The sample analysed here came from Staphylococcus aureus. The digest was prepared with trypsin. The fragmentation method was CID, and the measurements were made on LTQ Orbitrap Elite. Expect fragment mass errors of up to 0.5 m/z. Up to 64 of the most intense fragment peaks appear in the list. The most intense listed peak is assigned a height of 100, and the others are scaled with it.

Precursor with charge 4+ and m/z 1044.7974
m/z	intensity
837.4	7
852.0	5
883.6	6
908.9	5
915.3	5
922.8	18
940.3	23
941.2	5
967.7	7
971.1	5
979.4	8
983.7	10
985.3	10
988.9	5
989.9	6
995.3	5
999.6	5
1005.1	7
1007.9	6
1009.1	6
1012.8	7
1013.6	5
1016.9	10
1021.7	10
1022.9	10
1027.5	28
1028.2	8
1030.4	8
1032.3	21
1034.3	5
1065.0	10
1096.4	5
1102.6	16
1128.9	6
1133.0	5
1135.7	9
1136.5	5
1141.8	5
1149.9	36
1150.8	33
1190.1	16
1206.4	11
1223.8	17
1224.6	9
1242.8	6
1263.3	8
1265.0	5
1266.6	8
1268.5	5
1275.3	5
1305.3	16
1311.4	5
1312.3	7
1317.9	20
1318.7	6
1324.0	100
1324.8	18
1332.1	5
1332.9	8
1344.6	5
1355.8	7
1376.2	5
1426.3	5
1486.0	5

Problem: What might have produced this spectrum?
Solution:
  AHGNETYVLLNNTSHNIPLGWFNVKDLNVQNLGKEVK - near certain, 99%

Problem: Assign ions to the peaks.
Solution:
mz,ion
940.3,b17^2
985.3,b9
1102.6,y29^3
1135.7,y30^3
1149.9,y20^2
1206.4,y21^2 or b32^3
1223.8,y11-H2O or y32^3
1263.3,y22^2

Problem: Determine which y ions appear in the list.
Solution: y20, y22, y29 and y30.

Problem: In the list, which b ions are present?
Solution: b9 and b17.

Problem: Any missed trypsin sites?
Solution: Missed after K25 and K34; count 2.

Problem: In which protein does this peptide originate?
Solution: Bifunctional autolysin (atl, P0C5Z8), residues 827 to 863; it is shared, with other genes numbering 17.